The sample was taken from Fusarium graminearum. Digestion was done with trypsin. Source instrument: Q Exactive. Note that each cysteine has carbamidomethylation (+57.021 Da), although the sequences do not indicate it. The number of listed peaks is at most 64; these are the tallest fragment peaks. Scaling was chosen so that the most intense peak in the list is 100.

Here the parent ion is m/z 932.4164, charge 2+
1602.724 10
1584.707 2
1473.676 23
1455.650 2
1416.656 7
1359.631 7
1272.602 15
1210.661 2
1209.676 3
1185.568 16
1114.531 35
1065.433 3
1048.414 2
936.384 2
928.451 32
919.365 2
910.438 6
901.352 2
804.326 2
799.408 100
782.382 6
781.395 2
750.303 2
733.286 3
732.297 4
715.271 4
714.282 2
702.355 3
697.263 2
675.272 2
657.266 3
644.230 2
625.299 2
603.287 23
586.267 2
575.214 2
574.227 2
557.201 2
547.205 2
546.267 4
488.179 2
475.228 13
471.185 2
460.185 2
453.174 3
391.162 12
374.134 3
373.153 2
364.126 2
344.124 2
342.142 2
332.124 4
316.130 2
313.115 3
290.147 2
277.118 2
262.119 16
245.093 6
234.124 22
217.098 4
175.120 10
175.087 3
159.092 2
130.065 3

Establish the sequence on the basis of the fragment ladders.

The precursor m/z of 932.4164 at charge 2+ translates to a neutral mass of 1862.818 Da.

For the y series, read from the C-terminus and start from water plus a proton (19.018):
y1 175.120: +156.102 = R
y2 290.147: +115.027 = D
y4 475.228: +185.081 = possibly A + N, or G + Q
y5 546.267: +71.039 = A
y6 603.287: +57.020 = G
y7 702.355: +99.068 = V
y8 799.408: +97.053 = P
y9 928.451: +129.043 = E
y10 1114.531: +186.080 = W
y11 1185.568: +71.037 = A
y12 1272.602: +87.034 = S
y13 1359.631: +87.029 = S
y14 1416.656: +57.025 = G
y15 1473.676: +57.020 = G
y16 1602.724: +129.048 = E
Spacing between the final y ion and MH+: 261.10 = possibly F + N

b fragments, read from the N-terminus, starting with one proton (1.007):
b2 262.119: +261.112 = possibly F + N
b3 391.162: +129.043 = E
b? 750.303: +359.141 = an unassigned stretch
b? 936.384: +186.081 = W
b? 1065.433: +129.049 = E

The steps fix [261.112]EGGSSAWEPVGA[185.081]DR, where a mass stands for residues that they leave open.

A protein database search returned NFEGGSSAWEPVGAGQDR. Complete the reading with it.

261.112 = NF (calculated 261.111)
185.081 = GQ (calculated 185.080)
Peptide mass: 1862.818 Da (calculated).

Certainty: 0.99
Annotated peaks:
159.092 imm W
175.120 y1
234.124 a2
245.093 b2-NH3
262.119 b2
277.118 internal-FE
290.147 y2
316.130 internal-WE
373.153 b3-H2O
374.134 b3-NH3
391.162 b3
475.228 y4
488.179 b5-NH3
546.267 y5
574.227 b6-H2O
575.214 b6-NH3
603.287 y6
702.355 y7
732.297 b8-H2O
733.286 b8-NH3
750.303 b8
781.395 y8-H2O
782.382 y8-NH3
799.408 y8
910.438 y9-H2O
919.365 b9-NH3
928.451 y9
936.384 b9
1065.433 b10
1114.531 y10
1185.568 y11
1272.602 y12
1359.631 y13
1416.656 y14
1473.676 y15
1584.707 y16-H2O
1602.724 y16